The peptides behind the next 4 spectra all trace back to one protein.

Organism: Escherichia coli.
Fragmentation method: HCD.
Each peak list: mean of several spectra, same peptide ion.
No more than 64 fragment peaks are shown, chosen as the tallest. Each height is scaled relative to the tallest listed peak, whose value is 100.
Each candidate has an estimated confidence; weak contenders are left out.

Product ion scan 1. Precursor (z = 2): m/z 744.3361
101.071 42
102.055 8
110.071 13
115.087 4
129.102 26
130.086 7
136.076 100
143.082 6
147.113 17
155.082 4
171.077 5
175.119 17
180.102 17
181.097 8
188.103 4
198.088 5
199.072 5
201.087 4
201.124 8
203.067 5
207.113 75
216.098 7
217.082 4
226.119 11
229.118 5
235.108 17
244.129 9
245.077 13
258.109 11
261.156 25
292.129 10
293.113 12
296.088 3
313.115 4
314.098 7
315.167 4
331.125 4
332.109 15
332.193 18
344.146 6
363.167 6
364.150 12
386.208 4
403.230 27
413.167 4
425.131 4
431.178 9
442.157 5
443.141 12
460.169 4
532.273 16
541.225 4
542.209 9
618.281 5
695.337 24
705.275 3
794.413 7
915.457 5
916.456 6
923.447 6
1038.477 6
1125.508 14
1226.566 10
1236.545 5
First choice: AYQSDEVYEAANK (0.99)
Fragment matches: 101.071: immonium Q; 102.055: immonium E; 115.087: internal AA-CO; 129.102: y(1)-H2O; 130.086: y(1)-NH3; 136.076: immonium Y; 143.082: internal AA; 147.113: y(1); 188.103: internal QS-CO; 198.088: internal QS-H2O; 201.087: internal EA; 201.124: internal EV-CO; 203.067: internal SD; 207.113: a(2); 216.098: internal QS; 217.082: internal DE-CO; 229.118: internal EV; 235.108: b(2); 244.129: y(2)-NH3; 245.077: internal DE; 261.156: y(2); 292.129: internal YQ; 293.113: internal YE; 313.115: internal QSD-H2O; 314.098: internal SDE-H2O; 315.167: y(3)-NH3; 331.125: internal QSD; 332.109: internal SDE; 332.193: y(3); 344.146: internal DEV; 363.167: b(3); 364.150: internal YEA; 386.208: y(4)-NH3; 403.230: y(4); 431.178: internal SDEV; 460.169: internal QSDE; 532.273: y(5); 618.281: y(11)-H2O²⁺; 695.337: y(6); 794.413: y(7); 923.447: y(8); 1038.477: y(9); 1125.508: y(10); 1236.545: y(11)-NH3

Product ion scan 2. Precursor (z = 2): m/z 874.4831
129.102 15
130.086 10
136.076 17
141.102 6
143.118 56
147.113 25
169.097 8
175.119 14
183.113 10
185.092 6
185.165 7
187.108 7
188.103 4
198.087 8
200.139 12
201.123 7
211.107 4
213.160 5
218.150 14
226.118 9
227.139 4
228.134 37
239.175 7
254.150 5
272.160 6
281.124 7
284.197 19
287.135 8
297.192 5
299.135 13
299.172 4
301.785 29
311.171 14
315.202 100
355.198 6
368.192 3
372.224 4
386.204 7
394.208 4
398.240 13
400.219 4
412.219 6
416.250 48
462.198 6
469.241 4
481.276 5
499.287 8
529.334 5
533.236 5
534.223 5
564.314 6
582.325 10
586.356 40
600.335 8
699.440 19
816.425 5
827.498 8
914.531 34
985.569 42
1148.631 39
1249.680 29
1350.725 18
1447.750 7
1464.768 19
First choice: AVINTTYASQIGLTPAK (0.99)
Fragment matches: 129.102: y(1)-H2O; 130.086: y(1)-NH3; 136.076: immonium Y; 141.102: internal PA-CO; 143.118: a(2); 147.113: y(1); 169.097: internal PA; 185.165: internal VI-CO; 200.139: y(2)-H2O; 201.123: y(2)-NH3; 213.160: internal VI; 218.150: y(2); 228.134: internal IN; 254.150: internal GLT-H2O; 272.160: internal GLT; 284.197: b(3); 287.135: internal ASQ; 297.192: y(3)-H2O; 299.172: internal QIG; 315.202: y(3); 386.204: internal SQIG; 398.240: b(4); 400.219: internal ASQI; 416.250: y(4); 481.276: b(5)-H2O; 499.287: b(5); 529.334: y(5); 582.325: b(6)-H2O; 586.356: y(6); 600.335: b(6); 699.440: y(7); 816.425: b(8)-H2O; 827.498: y(8); 914.531: y(9); 985.569: y(10); 1148.631: y(11); 1249.680: y(12); 1350.725: y(13); 1447.750: y(14)-NH3; 1464.768: y(14)

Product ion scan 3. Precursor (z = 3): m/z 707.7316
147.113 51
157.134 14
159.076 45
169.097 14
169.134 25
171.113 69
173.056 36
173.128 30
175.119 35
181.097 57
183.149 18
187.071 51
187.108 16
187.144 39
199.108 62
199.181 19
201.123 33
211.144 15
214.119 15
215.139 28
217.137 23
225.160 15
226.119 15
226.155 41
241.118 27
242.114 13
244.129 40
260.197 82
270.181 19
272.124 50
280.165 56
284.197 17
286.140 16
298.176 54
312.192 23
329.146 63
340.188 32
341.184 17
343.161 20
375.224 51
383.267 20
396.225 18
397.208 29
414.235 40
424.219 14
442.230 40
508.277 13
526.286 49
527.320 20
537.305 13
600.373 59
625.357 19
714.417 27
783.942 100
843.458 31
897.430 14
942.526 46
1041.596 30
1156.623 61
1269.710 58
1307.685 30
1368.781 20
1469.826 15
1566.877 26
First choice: DGVGLLPTVLDVVENPKN[Deamidated]LK (0.99)
Fragment matches: 147.113: y(1); 171.113: internal GL; 173.056: b(2); 173.128: internal TV-CO; 181.097: internal PT-H2O; 183.149: internal LP-CO; 199.108: internal PT; 201.123: internal TV; 211.144: internal LP; 214.119: internal GVG; 226.155: internal PK; 244.129: a(3); 260.197: y(2); 270.181: internal VGL; 272.124: b(3); 280.165: internal PTV-H2O; 284.197: internal GLL; 298.176: internal PTV; 312.192: internal LPT; 329.146: b(4); 341.184: internal PKN[Deamidated]; 343.161: internal VEN; 375.224: y(3); 383.267: internal VGLL; 414.235: a(5); 424.219: b(5)-H2O; 442.230: b(5); 526.286: internal PTVLD; 537.305: b(6)-H2O; 600.373: y(5); 625.357: internal PTVLDV; 714.417: y(6); 783.942: y(14)²⁺; 843.458: y(7); 942.526: y(8); 1041.596: y(9); 1156.623: y(10); 1269.710: y(11); 1368.781: y(12); 1469.826: y(13); 1566.877: y(14)

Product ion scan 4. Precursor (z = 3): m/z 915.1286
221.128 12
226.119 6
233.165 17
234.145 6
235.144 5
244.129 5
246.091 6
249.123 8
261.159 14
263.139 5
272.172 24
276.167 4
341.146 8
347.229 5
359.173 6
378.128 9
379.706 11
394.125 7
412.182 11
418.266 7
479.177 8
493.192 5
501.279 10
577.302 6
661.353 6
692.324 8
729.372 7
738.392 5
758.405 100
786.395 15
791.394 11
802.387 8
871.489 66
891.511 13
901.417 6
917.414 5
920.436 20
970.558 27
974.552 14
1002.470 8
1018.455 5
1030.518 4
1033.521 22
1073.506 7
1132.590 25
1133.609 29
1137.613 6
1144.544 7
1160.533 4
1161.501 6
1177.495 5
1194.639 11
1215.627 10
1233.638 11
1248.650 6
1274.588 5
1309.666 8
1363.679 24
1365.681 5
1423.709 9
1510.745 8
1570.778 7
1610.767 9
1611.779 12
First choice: DKYGLDVELVTFN[Deamidated]DYVLPNEALSK (0.99)
Fragment matches: 221.128: internal TF-CO; 226.119: b(2)-H2O; 234.145: y(2); 235.144: internal YV-CO; 244.129: b(2); 249.123: internal TF; 263.139: internal YV; 341.146: internal PNE; 347.229: y(3); 378.128: internal FN[Deamidated]D; 379.706: y(7)²⁺; 394.125: internal N[Deamidated]DY; 412.182: internal PNEA; 418.266: y(4); 479.177: internal TFN[Deamidated]D; 493.192: internal N[Deamidated]DYV; 577.302: b(5); 661.353: y(6); 692.324: b(6); 758.405: y(7); 791.394: b(7); 871.489: y(8); 920.436: b(8); 970.558: y(9); 1033.521: b(9); 1132.590: b(10); 1133.609: b(10) 13C; 1215.627: b(11)-H2O; 1233.638: b(11); 1248.650: y(11); 1363.679: y(12); 1510.745: y(13); 1610.767: b(14); 1611.779: y(14)

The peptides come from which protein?
D-methionine-binding lipoprotein MetQ (metQ, P28635).

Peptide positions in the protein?
DKYGLDVELVTFNDYVLPNEALSK (55-78), DGVGLLPTVLDVVENPKNLK (159-178), AVINTTYASQIGLTPAK (199-215), AYQSDEVYEAANK (249-261).

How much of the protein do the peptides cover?
Residue count: 74 covered of 271 total (27%).